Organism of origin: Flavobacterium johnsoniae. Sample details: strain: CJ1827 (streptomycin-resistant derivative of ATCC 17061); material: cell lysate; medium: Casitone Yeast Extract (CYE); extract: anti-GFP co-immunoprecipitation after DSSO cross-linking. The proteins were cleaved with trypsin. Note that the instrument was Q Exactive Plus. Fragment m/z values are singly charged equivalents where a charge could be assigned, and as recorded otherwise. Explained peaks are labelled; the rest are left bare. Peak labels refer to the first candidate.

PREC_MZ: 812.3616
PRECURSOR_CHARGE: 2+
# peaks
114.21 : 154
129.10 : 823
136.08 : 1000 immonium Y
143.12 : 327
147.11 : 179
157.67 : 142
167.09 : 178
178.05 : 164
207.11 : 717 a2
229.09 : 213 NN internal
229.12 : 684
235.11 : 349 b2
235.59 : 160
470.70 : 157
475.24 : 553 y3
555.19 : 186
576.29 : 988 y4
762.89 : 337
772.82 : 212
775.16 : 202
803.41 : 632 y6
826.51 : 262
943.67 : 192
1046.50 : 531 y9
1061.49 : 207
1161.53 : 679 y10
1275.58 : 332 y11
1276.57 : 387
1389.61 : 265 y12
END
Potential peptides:
1. AYNNS(fo)GGENITWNR - 90%
Molecular formula: C68H98N22O25
Calculated mass: 1622.7073 Da
Precursor mass error: +0.8 ppm
Intensity explained: 56%
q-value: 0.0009
Organism: Flavobacterium johnsoniae
Neutral mass: 1622.709 Da
Order not fixed by the main ion series: A1-Y2, G6-E8, N9-I10, W12-R14